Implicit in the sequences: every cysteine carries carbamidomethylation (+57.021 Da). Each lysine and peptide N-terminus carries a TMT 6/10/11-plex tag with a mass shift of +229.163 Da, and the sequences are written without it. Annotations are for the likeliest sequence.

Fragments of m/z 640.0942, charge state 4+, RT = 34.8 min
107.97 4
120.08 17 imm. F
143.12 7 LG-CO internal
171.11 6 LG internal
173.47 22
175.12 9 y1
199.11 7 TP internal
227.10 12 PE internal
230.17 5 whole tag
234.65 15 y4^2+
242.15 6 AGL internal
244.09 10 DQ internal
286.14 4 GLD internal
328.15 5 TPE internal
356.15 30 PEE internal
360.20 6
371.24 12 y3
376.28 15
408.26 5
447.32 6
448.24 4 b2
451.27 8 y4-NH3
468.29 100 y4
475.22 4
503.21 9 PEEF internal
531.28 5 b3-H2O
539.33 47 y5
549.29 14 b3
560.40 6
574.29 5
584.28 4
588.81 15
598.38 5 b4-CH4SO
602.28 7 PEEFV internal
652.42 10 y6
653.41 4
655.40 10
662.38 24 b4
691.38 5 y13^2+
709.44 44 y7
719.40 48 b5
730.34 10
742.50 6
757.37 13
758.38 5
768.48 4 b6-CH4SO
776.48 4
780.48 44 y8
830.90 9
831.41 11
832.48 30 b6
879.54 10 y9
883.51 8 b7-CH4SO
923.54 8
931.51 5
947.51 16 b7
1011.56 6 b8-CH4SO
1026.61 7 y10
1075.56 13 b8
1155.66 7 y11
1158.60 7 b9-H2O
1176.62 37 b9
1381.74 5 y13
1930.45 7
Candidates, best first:
  M(ox)ATLGLDQTPEEFVAGLAPPVR, 99%
Modifications: oxidation on M1
Calculated mass: 2556.3461 Da
Precursor error: +0.6 ppm
Intensity explained: 79%
Bonds covered: 18 of 21
Source protein: Uncharacterized protein (CHLRE_09g416350v5, A8J513)
Protein positions: 14-35

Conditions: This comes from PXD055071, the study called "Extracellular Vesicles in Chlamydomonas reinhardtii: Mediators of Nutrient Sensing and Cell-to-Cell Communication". Biological source: Chlamydomonas reinhardtii. Sample conditions: material: extracellular vesicles from culture medium. The digest was prepared with trypsin. Precursors were fragmented using HCD; instrument: Orbitrap Fusion.